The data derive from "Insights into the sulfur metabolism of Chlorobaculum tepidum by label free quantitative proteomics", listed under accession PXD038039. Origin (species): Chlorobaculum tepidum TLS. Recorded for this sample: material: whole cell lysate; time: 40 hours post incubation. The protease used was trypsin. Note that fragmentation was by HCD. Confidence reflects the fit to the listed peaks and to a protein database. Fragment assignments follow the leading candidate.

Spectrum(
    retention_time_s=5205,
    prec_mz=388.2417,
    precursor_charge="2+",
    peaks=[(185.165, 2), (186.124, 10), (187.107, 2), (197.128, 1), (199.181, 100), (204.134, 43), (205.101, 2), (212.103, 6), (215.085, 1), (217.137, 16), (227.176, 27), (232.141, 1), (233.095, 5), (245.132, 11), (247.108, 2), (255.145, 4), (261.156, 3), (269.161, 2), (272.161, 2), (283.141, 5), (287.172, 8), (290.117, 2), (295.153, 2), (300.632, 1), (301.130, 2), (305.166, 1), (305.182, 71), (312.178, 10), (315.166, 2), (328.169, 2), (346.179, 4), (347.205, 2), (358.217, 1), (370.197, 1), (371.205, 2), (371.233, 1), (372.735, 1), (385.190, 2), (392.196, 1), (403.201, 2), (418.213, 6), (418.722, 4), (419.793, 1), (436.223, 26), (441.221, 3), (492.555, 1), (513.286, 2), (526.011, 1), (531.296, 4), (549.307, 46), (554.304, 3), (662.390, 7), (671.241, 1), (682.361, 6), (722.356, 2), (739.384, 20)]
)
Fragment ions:
ion	m/z
a2	199.181
y3	305.182
y5	549.307
y2	204.134
b2	227.176
y4	436.223
int LM-CO	217.137
int LM	245.132
y2-H2O	186.124
y3-H2O	287.172
y6	662.390
y4-H2O	418.213
int MT	233.095
y5-H2O	531.296
int LMT	346.179
int MTG	290.117
y2-NH3	187.107
int MT-CO	205.101
int LMTG	403.201
int LMT-H2O	328.169
int MT-H2O	215.085
int ILM	358.217
Call: LILMTGK [99%]
Modified residues: none
Molecular formula: C35H66N8O9S
Error: +1.9 ppm
Explained intensity: 80%
From protein: arsenite-transporting ATPase (CT2070, Q8KAT5)
Position in protein: 3-9
Organism: Chlorobaculum tepidum
Order taken from the database: G6-K7